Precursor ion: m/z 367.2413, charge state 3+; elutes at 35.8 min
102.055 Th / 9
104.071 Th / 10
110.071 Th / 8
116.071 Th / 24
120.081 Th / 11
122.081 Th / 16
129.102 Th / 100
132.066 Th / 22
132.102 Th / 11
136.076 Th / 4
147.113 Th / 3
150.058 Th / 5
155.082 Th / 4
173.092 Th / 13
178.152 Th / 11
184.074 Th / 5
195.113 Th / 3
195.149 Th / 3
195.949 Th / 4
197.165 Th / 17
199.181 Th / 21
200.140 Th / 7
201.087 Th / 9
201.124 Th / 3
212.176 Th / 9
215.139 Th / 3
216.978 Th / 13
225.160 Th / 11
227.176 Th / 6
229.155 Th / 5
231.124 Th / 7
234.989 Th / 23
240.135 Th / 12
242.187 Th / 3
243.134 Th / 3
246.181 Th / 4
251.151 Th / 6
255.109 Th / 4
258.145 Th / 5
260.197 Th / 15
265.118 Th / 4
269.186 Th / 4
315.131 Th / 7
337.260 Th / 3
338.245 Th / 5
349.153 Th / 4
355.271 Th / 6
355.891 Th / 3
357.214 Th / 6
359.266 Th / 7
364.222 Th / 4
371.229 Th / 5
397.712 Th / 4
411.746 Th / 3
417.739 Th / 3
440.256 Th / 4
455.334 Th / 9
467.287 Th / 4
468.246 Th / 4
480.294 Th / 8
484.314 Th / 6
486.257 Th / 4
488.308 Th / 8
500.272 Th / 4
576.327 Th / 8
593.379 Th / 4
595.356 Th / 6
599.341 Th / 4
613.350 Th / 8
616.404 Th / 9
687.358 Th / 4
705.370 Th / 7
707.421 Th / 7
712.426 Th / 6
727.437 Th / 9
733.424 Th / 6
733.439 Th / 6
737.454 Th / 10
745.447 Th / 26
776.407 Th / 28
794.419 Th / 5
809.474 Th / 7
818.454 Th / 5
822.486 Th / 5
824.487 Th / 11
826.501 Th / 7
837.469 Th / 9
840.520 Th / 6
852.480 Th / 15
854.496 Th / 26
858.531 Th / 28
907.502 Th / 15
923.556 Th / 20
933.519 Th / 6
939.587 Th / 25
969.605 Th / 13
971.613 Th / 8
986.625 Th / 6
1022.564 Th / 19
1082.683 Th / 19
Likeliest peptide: KLIEKEVKI 99%
Mods: none; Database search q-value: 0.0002; From protein: Pleckstrin homology-like domain family B member 2 (PHLDB2, Q86SQ0); Protein positions: 1090-1098; Residues the ladder does not order: none
Ions assigned:
102.055 E immonium
132.102 y(1)
225.160 b(2)-NH3
242.187 b(2)
260.197 y(2)
337.260 b(3)-H2O
338.245 b(3)-NH3
355.271 b(3)
359.266 y(3)
364.222 y(6)-H2O 2+
371.229 b(6) 2+
467.287 b(4)-NH3
484.314 b(4)
488.308 y(4)
616.404 y(5)
727.437 y(6)-H2O
745.447 y(6)
840.520 b(7)
858.531 y(7)
971.613 y(8)

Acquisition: Derived from Homo sapiens. Conditions of this sample: strain: HCT116; material: colon cancer cells. Peptides analyzed as is, no protease digest. The experiment used Orbitrap Fusion Lumos as its mass spectrometer.